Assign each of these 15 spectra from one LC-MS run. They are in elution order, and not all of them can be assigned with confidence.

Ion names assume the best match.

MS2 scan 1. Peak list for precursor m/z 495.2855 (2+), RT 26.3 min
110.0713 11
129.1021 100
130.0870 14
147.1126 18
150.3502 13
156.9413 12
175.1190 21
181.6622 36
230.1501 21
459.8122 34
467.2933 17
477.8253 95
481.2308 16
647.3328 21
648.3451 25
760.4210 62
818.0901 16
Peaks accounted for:
y1	147.1126
y6	647.3328
y7	760.4210
b2	230.1501
y1-H2O	129.1021
y1-NH3	130.0870
Sequence: TKLGNTEVK 0.90
Monoisotopic mass: 988.5553 Da
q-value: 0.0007
Observed mass: 988.556 Da
Order not fixed by the main ion series: T1-K2, G4-V8

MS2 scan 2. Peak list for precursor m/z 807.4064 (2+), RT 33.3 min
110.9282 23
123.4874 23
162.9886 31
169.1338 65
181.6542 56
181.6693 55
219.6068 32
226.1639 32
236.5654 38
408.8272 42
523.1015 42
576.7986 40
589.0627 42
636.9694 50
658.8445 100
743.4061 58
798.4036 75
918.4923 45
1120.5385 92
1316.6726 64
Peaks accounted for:
y8	918.4923
y10	1120.5385
y12	1316.6726
y12^2+	658.8445
p-H2O^2+	798.4036
Sequence: EPAPVSDEKQTDVAK 0.60 / something unlisted 0.40
Observed mass: 1612.798 Da

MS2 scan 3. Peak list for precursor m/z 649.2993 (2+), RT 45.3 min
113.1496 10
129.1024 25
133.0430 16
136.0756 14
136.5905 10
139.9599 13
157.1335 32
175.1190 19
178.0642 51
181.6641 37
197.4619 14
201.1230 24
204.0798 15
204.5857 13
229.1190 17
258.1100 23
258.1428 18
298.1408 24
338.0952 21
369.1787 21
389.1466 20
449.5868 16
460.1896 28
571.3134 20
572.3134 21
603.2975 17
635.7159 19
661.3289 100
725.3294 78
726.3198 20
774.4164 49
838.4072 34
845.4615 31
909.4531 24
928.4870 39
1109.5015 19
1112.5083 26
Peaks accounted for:
y1	175.1190
y7	725.3294
y8	838.4072
y9	909.4531
b2	229.1190
b3	389.1466
b4	460.1896
y7-CH4SO	661.3289
y8-CH4SO	774.4164
a2	201.1230
imm. C(cam)	133.0430
Sequence: LDC[+57.0215]ALGSATSM[+15.9949]R 0.90
Monoisotopic mass: 1296.5802 Da
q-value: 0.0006
Observed mass: 1296.584 Da
Order not fixed by the main ion series: L1-D2, G6-M11

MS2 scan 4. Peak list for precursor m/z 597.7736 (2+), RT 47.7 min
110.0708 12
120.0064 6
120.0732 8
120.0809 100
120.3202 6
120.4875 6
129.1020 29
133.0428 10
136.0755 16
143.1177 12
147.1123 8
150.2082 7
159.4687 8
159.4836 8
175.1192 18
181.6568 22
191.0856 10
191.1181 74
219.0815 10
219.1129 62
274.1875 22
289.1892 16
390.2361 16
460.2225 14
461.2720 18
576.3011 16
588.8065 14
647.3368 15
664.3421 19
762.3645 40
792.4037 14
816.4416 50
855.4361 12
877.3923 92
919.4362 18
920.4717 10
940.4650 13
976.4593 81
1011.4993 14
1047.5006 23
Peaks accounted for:
y1	175.1192
y7	816.4416
y8	976.4593
y9	1047.5006
b2	219.0815
a2	191.0856
imm. C(cam)	133.0428
imm. Y	136.0755
Sequence: M[+15.9949]AC[+57.0215]PYLNPGR 0.90
Monoisotopic mass: 1193.5321 Da
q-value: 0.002
Observed mass: 1193.533 Da
Order not fixed by the main ion series: P4-G9

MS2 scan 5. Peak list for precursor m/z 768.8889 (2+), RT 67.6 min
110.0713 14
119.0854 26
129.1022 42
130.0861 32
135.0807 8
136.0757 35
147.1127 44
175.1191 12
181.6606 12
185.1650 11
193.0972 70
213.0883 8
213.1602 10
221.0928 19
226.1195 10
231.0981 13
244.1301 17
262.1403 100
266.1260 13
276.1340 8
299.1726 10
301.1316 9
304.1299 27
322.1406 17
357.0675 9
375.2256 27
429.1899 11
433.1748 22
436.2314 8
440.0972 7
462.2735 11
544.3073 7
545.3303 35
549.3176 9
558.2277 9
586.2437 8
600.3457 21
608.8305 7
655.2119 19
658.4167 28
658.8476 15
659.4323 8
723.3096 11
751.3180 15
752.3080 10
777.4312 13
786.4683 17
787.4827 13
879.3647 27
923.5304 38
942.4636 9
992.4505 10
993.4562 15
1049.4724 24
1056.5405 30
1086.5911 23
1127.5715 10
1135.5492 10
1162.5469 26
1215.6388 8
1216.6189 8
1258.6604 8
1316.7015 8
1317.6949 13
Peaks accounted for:
y1	147.1127
y2	262.1403
y3	375.2256
y5	545.3303
y6	658.4167
y7	786.4683
y8	923.5304
y8^2+	462.2735
y9	1086.5911
y10	1215.6388
y11	1316.7015
y11^2+	658.8476
b2	221.0928
b3	322.1406
b6	751.3180
b7	879.3647
b8	992.4505
b9	1049.4724
b10	1162.5469
y1-H2O	129.1022
y1-NH3	130.0861
y2-H2O	244.1301
b3-H2O	304.1299
b4-H2O	433.1748
a2	193.0972
a6	723.3096
internal TE-H2O	213.0883
internal TE	231.0981
internal HQ	266.1260
internal QLG	299.1726
internal YH	301.1316
internal YHQ	429.1899
internal HQLG	436.2314
imm. H	110.0713
imm. Y	136.0757
y11 13C	1317.6949
Sequence: GYTEYHQLGLIDK 0.99
Monoisotopic mass: 1535.7620 Da
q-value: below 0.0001
Observed mass: 1535.763 Da
Order not fixed by the main ion series: G1-Y2

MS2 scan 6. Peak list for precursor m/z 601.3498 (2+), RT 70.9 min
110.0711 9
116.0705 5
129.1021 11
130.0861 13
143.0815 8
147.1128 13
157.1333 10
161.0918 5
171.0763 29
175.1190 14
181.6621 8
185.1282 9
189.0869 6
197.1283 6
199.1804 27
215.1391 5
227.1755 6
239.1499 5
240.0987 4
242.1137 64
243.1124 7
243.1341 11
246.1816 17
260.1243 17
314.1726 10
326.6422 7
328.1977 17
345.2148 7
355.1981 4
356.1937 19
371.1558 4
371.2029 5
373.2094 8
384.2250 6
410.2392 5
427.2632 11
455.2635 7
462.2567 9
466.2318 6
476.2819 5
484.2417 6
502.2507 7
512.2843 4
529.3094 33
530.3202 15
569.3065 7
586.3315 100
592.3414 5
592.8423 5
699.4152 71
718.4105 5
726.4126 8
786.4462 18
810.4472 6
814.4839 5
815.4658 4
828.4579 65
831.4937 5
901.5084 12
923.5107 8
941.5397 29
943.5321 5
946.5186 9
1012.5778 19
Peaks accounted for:
y1	175.1190
y4	476.2819
y6	718.4105
y7	831.4937
y8	946.5186
b3	371.2029
b6	726.4126
b2-NH3	239.1499
b6-NH3^2+	355.1981
b8-NH3	923.5107
p-H2O^2+	592.3414
p-H2O^2+ 13C	592.8423
Sequence: VRDLLELTSR 0.90
Monoisotopic mass: 1200.6826 Da
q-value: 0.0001
Observed mass: 1200.685 Da
Order not fixed by the main ion series: V1-R2, L5-E6, L7-S9
Likely co-fragmented peptide: STALELGPSGIR (2+, m/z 600.83): b2 189.0869, b3 260.1243, b4 373.2094, b5 502.2507, y5 529.3094, y6 586.3315, y7 699.4152, y8 828.4579, y9 941.5397, y10 1012.5778

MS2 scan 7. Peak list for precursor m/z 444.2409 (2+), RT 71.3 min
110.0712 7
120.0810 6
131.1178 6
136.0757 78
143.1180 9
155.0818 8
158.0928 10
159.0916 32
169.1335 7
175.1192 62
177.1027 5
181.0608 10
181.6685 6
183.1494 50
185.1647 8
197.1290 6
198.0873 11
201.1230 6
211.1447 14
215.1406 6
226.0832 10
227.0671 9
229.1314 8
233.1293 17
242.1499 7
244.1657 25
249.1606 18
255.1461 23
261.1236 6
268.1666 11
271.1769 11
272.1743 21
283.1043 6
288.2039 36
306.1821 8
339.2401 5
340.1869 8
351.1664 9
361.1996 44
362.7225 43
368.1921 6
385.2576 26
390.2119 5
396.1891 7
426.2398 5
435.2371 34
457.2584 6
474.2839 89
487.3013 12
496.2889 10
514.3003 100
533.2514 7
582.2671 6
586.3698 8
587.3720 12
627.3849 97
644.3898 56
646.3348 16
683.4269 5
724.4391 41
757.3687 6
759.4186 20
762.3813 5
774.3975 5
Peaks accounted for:
y1	175.1192
y2	288.2039
y3	474.2839
y4	587.3720
y5	644.3898
y6	759.4186
y1-NH3	158.0928
y2-NH3	271.1769
y3-NH3	457.2584
b2-H2O	226.0832
b2-NH3	227.0671
b3-H2O	283.1043
b4-H2O	396.1891
b5-H2O	582.2671
p-H2O^2+	435.2371
imm. W	159.0916
Sequence: QDGLWLR 0.99
Monoisotopic mass: 886.4661 Da
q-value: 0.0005
Observed mass: 886.467 Da
Order not fixed by the main ion series: none
Likely co-fragmented peptide: YPIELPR (2+, m/z 444.25): b2 261.1236, y2 272.1743, y3 385.2576, y4 514.3003, y5 627.3849, y6 724.4391

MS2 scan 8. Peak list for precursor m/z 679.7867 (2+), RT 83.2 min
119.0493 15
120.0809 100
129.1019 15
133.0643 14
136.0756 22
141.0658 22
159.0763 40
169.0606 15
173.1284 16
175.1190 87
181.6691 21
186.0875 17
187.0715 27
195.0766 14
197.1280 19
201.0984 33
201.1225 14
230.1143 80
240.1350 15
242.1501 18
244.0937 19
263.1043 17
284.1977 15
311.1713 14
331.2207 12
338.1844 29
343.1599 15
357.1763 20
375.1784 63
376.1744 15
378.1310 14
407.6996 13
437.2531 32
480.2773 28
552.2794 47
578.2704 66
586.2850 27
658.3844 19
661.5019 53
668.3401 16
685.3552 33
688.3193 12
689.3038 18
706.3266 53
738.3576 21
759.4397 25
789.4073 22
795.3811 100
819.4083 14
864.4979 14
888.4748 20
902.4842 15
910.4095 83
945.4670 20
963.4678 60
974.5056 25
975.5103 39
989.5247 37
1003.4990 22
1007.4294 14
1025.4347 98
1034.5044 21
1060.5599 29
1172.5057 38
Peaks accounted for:
y1	175.1190
y2	338.1844
y3	437.2531
y4	552.2794
y5	738.3576
y6	795.3811
y7	910.4095
y8	1025.4347
y9	1172.5057
b2	187.0715
y8-H2O	1007.4294
b2-H2O	169.0606
a2	159.0763
internal FDD	378.1310
imm. F	120.0809
imm. Y	136.0756
Sequence: GEFDDGWDVYR 0.99
Monoisotopic mass: 1357.5575 Da
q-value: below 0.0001
Observed mass: 1357.559 Da
Order not fixed by the main ion series: G1-E2

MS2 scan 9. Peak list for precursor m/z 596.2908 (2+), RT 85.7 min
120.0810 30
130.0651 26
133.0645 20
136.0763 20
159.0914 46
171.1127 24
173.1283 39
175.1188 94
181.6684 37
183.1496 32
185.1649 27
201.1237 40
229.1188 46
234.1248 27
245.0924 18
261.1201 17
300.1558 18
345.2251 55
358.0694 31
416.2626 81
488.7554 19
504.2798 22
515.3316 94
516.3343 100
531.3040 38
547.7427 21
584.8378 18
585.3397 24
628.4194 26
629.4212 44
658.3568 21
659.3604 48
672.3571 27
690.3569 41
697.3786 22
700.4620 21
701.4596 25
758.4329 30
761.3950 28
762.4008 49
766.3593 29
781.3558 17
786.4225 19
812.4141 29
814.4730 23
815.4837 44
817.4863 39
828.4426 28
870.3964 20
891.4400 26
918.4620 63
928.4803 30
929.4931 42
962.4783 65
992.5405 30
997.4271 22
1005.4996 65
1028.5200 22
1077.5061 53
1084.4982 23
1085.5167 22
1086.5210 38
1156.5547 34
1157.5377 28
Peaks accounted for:
y1	175.1188
y3	345.2251
y4	531.3040
y5	659.3604
y6	758.4329
y7	918.4620
y8	1005.4996
imm. W	159.0914
Sequence: WSC[+57.0215]VQWGLR 0.99
Monoisotopic mass: 1190.5655 Da
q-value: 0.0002
Observed mass: 1190.567 Da
Order not fixed by the main ion series: G7-L8

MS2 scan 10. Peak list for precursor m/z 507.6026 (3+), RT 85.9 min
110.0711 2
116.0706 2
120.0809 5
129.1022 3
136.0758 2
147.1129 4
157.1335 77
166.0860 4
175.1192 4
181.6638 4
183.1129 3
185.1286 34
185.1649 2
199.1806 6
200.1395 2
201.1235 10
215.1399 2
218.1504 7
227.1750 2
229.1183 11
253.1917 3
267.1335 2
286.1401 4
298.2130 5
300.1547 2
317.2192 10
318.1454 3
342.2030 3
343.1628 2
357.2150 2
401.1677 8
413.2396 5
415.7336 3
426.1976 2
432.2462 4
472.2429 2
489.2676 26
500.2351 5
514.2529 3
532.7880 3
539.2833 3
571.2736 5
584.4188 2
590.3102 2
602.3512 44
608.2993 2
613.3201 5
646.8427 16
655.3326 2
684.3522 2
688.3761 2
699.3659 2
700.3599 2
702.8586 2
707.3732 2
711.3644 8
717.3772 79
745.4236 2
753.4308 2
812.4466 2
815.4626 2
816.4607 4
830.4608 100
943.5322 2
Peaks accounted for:
y1	175.1192
y8^2+	532.7880
y10^2+	646.8427
y11^2+	711.3644
b2	229.1183
b3	342.2030
a2	201.1235
imm. F	120.0809
Sequence: VEIDRFNELVMR 0.90
Monoisotopic mass: 1519.7817 Da
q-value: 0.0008
Observed mass: 1519.786 Da
Order not fixed by the main ion series: R5-M11
Likely co-fragmented peptide: ALLDLGDVAK (2+, m/z 507.80): y1 147.1129, b2 185.1286, y2 218.1504, b3 298.2130, y3 317.2192, b4 413.2396, y4 432.2462, y5 489.2676, y6 602.3512, y7 717.3772, y8 830.4608

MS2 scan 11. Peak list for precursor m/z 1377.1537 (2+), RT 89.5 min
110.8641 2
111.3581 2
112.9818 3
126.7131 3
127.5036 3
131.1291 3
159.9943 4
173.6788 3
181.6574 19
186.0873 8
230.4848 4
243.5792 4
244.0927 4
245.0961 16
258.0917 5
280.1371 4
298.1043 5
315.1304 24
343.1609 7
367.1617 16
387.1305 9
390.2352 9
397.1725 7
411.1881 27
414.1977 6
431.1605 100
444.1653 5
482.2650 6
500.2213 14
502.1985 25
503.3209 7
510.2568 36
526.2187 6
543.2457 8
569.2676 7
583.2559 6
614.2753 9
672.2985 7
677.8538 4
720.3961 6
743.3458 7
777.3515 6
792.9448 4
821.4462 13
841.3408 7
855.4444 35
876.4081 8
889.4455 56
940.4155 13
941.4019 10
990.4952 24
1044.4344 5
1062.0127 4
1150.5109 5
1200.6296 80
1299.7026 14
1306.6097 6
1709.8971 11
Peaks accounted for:
y4	390.2352
y5	503.3209
y8	889.4455
y9	990.4952
y11	1200.6296
y12	1299.7026
y16	1709.8971
y16^2+	855.4444
b2	186.0873
b3	315.1304
b4	414.1977
b5	543.2457
b6	614.2753
b10	1044.4344
y20-NH3^2+	1062.0127
b3-NH3	298.1043
b4-NH3	397.1725
b5-NH3	526.2187
b8-NH3	841.3408
internal NE	244.0927
internal PM[+15.9949]	245.0961
internal PC[+57.0215]	258.0917
internal NEV	343.1609
internal DPPT	411.1881
internal PM[+15.9949]AD	431.1605
internal PC[+57.0215]EL	500.2213
internal PPTDV	510.2568
internal PC[+57.0215]ELTA	672.2985
Sequence: ANEVEAPM[+15.9949]ADPPTDVPITPC[+57.0215]ELTAAK 0.90
Monoisotopic mass: 2752.2935 Da
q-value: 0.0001
Observed mass: 2752.293 Da
Order not fixed by the main ion series: A1-N2, P7-D10, P11-D14, P16-I17, P19-E21, T23-K26

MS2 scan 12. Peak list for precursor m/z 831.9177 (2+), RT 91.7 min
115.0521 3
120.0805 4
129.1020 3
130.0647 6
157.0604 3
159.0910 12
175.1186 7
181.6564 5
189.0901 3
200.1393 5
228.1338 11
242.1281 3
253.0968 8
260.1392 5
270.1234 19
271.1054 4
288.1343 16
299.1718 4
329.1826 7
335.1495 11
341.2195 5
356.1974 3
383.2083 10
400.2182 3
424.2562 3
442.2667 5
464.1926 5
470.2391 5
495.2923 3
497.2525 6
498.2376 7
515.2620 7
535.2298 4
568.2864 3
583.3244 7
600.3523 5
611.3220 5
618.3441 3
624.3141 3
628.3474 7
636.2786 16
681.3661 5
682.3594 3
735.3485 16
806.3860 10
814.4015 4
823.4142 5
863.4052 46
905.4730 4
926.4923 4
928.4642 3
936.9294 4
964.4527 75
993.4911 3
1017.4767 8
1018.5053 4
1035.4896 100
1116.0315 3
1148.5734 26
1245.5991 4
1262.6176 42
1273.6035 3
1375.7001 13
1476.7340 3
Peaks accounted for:
y1	175.1186
y2	335.1495
y3	464.1926
y4	535.2298
y5	636.2786
y6	735.3485
y7	806.3860
y8	863.4052
y9	964.4527
y10	1035.4896
y11	1148.5734
y12	1262.6176
y13	1375.7001
b2	288.1343
b4	515.2620
b5	628.3474
y10-H2O	1017.4767
y12-NH3	1245.5991
b2-H2O	270.1234
b3-H2O	383.2083
b4-H2O	497.2525
b4-NH3	498.2376
b5-NH3	611.3220
b6-H2O	681.3661
b6-NH3	682.3594
a2	260.1392
a5	600.3523
internal IN-CO	200.1393
internal IN	228.1338
internal NLA	299.1718
internal TIN	329.1826
internal INL	341.2195
internal NLAT	400.2182
internal TINL	442.2667
imm. W	159.0910
Sequence: WTINLATGAVTAEC[+57.0215]R 0.99
Monoisotopic mass: 1661.8195 Da
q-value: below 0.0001
Observed mass: 1661.821 Da
Order not fixed by the main ion series: W1-T2

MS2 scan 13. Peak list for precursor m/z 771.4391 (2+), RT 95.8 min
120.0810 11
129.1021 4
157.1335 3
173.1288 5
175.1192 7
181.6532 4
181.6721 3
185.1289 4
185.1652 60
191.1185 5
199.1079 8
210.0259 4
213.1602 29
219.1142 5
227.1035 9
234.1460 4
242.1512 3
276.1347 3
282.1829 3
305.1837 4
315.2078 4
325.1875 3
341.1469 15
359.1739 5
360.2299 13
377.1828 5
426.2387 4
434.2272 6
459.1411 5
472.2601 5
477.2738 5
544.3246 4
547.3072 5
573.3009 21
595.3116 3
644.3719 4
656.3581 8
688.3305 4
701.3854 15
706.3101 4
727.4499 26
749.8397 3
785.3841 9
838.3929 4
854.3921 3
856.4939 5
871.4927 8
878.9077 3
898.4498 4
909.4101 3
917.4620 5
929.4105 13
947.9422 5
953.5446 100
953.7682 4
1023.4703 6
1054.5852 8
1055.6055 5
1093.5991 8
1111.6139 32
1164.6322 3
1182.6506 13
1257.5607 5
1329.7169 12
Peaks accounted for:
y1	175.1192
y7	727.4499
y8	856.4939
y9	953.5446
y9^2+	477.2738
y10	1054.5852
y11	1111.6139
y12	1182.6506
y13	1329.7169
b2	213.1602
b3	360.2299
y11-H2O	1093.5991
y11-H2O^2+	547.3072
y12-H2O	1164.6322
y13-H2O^2+	656.3581
a2	185.1652
internal AL-CO	157.1335
internal AL	185.1289
internal FA-CO	191.1185
internal TP	199.1079
internal FA	219.1142
internal PE	227.1035
internal FAG	276.1347
internal PAL	282.1829
internal FAGT	377.1828
imm. F	120.0810
Sequence: LVFAGTPEPALASLR 0.99
Monoisotopic mass: 1540.8613 Da
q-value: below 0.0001
Observed mass: 1540.864 Da
Order not fixed by the main ion series: L1-V2, P9-L14

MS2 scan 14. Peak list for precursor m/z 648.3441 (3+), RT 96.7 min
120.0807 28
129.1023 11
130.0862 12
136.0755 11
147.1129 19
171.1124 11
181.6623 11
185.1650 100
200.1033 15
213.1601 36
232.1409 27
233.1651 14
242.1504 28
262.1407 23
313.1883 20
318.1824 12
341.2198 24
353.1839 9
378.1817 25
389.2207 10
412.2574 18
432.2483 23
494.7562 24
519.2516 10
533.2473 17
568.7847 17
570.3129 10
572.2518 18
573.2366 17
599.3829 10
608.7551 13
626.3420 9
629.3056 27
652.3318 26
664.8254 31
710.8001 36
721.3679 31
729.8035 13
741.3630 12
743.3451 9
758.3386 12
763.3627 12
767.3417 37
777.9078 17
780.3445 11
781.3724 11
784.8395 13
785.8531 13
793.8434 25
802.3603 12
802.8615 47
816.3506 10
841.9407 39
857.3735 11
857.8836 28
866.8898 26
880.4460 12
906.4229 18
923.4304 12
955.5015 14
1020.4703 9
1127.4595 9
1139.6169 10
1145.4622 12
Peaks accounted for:
y2	232.1409
y9^2+	494.7562
y12^2+	629.3056
y13^2+	664.8254
y14^2+	721.3679
y15^2+	777.9078
y17^2+	841.9407
b3	318.1824
b4	389.2207
a2	233.1651
internal LGA	242.1504
imm. F	120.0807
Sequence: FLGALLAGPDGVMRPTDGR 0.90
Monoisotopic mass: 1942.0095 Da
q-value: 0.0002
Observed mass: 1942.010 Da
Order not fixed by the main ion series: F1-L2, G8-D10, G11-D17, G18-R19
Likely co-fragmented peptide: TPTAC[+57.0215]AMAALTLDHLSGGR (3+, m/z 648.32): y6 626.3420, y7 741.3630, y9 955.5015, y11 1139.6169

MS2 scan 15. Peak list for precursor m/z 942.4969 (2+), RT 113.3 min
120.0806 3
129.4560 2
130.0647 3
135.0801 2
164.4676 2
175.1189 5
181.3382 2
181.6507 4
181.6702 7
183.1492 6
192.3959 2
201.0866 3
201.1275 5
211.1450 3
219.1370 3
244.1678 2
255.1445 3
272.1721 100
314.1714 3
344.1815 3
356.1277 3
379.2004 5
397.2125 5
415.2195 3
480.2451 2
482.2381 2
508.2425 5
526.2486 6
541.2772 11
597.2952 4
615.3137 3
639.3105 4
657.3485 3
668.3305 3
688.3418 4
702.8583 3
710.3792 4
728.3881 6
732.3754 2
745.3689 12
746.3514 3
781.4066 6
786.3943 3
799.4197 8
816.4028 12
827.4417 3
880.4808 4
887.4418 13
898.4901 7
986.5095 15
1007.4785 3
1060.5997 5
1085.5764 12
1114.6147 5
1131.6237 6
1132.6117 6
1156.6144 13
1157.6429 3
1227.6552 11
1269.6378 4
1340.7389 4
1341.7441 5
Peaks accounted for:
y1	175.1189
y2	272.1721
y5	541.2772
y6	688.3418
y7	745.3689
y8	816.4028
y9	887.4418
y10	986.5095
y11	1085.5764
y12	1156.6144
y13	1227.6552
y14	1340.7389
b2	201.0866
b3	314.1714
b4	415.2195
b6	657.3485
b7	728.3881
b8	799.4197
b9	898.4901
y2-NH3	255.1445
b4-H2O	397.2125
b5-H2O	526.2486
b7-H2O	710.3792
b8-H2O	781.4066
b9-H2O	880.4808
internal LTE	344.1815
imm. F	120.0806
y14 13C	1341.7441
Sequence: EALTELAAVVAAGFPGDPR 0.99
Monoisotopic mass: 1882.9789 Da
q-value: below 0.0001
Observed mass: 1882.979 Da
Order not fixed by the main ion series: E1-A2, P15-D17

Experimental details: Biological source: Mycobacterium tuberculosis H37Rv. The protease used was trypsin. The experiment used Orbitrap Eclipse as its mass spectrometer.